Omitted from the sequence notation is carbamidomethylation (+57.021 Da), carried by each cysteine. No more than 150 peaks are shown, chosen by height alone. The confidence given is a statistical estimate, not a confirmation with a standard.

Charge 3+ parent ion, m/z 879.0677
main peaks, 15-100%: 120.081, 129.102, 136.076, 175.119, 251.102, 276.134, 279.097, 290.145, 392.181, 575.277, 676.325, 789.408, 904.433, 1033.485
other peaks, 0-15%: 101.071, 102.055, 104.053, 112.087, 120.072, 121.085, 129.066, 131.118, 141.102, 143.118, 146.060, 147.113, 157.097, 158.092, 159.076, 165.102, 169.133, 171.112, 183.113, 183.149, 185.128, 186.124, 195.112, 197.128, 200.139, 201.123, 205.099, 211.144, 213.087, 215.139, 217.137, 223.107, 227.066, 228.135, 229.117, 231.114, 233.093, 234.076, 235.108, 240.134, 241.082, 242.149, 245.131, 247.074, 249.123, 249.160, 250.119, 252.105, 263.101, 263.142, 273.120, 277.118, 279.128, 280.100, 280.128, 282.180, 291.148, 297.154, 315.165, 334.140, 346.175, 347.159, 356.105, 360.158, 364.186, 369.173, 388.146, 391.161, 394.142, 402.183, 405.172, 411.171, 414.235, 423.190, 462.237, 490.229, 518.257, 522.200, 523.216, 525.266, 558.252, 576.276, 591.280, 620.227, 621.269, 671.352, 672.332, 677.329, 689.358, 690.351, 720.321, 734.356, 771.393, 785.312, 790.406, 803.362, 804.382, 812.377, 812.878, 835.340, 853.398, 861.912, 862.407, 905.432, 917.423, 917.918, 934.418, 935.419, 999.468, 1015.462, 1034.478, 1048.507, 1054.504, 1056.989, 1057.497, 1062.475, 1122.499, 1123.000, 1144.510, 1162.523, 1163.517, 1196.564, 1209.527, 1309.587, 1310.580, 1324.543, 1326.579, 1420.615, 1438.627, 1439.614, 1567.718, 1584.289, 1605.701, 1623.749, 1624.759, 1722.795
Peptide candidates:
* N(deam)YIMDFQVGKEFEEDLTGIDDR	very high
Calculated monoisotopic mass: 2634.1796 Da
Precursor mass error: +0.6 ppm
Fragment annotation: 175.119 = y1+; 290.145 = y2+; 405.172 = y3+; 518.257 = y4+; 575.277 = y5+; 676.325 = y6+; 789.408 = y7+; 904.433 = y8+; 1033.485 = y9+; 1162.523 = y10+; 1309.587 = y11+; 1438.627 = y12+; 1623.749 = y14+; 812.377 = y14++; 1722.795 = y15+; 861.912 = y15++; 999.468 = y17++; 1056.989 = y18++; 1122.499 = y19++; 279.097 = b2+; 392.181 = b3+; 523.216 = b4+; 785.312 = b6+; 158.092 = y1-NH3+; 273.120 = y2-NH3+; 388.146 = y3-NH3+; 558.252 = y5-NH3+; 771.393 = y7-H2O+; 1015.462 = y9-H2O+; 1144.510 = y10-H2O+; 1420.615 = y12-H2O+; 803.362 = y14-H2O++; 853.398 = y15-NH3++; 917.423 = y16-NH3++; 251.102 = a2+; 364.186 = a3+; 129.102 = int VG-CO; 143.118 = int GI-CO; 157.097 = int VG; 159.076 = int TG; 171.112 = int GI; 186.124 = int GK; 197.128 = int LT-H2O; 200.139 = int QV-CO; 201.123 = int DL-CO; 215.139 = int LT; 217.137 = int IM-CO; 228.135 = int QV; 229.117 = int DL; 235.108 = int DF-CO; 245.131 = int IM; 247.074 = int MD; 249.123 = int EF-CO; 263.101 = int DF; 276.134 = int FQ; 277.118 = int EF; 297.154 = int GKE-H2O; 315.165 = int GKE; 360.158 = int IMD; 391.161 = int DFQ; 394.142 = int MDF; 414.235 = int VGKE; 462.237 = int GKEF; 490.229 = int DFQV; 522.200 = int MDFQ; 101.071 = Q immonium; 102.055 = E immonium; 104.053 = M immonium; 112.087 = R-NH3 immonium; 120.081 = F immonium; 136.076 = Y immonium; 121.085 = F immonium iso1; 252.105 = a2+ iso1; 280.100 = b2+ iso1; 291.148 = y2+ iso1; 576.276 = y5+ iso1; 677.329 = y6+ iso1; 790.406 = y7+ iso1; 812.878 = y14++ iso1; 862.407 = y15++ iso1; 905.432 = y8+ iso1; 917.918 = y16-NH3++ iso1; 1057.497 = y18++ iso1; 1123.000 = y19++ iso1; 1163.517 = y10+ iso1; 1310.580 = y11+ iso1; 1624.759 = y14+ iso1

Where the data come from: The biological source of the sample is Homo sapiens. Sample conditions: strain: SW480; material: colon carcinoma cells; treatment: KP1537; extract: cytoplasmic fraction; method: shotgun LC-MS/MS, Q Exactive. The digestion used trypsin. The method of fragmentation was HCD.